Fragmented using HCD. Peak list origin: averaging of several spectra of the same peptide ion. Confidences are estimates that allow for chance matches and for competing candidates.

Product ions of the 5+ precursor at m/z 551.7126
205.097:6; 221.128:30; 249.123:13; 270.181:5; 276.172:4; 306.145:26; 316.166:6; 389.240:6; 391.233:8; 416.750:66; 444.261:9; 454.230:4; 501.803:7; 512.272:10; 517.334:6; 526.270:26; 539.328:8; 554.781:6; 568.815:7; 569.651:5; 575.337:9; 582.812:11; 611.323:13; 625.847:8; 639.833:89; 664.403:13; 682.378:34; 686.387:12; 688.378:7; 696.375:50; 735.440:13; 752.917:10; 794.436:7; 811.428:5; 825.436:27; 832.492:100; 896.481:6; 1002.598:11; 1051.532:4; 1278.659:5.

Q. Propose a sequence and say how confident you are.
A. AVVFDRHPEIGGLLTFGIPAFKLEK
Probability correct: 0.99

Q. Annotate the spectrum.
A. 389.240: y3 | 517.334: y4 | 664.403: y5 | 735.440: y6 | 832.492: y7 | 416.750: y7^2+ | 1002.598: y9 | 501.803: y9^2+ | 575.337: y10^2+ | 270.181: b3 | 688.378: b6 | 825.436: b7 | 1051.532: b9 | 526.270: b9^2+ | 582.812: b10^2+ | 611.323: b11^2+ | 1278.659: b12 | 639.833: b12^2+ | 696.375: b13^2+ | 752.917: b14^2+ | 794.436: b15-H2O^2+ | 896.481: b17-H2O^2+ | 205.097: internal-FG | 221.128: internal-TF-CO | 249.123: internal-TF | 276.172: internal-FK | 306.145: internal-TFG | 316.166: internal-PAF | 444.261: internal-PAFK | 454.230: internal-PEIGG | 686.387: internal-PAFKLE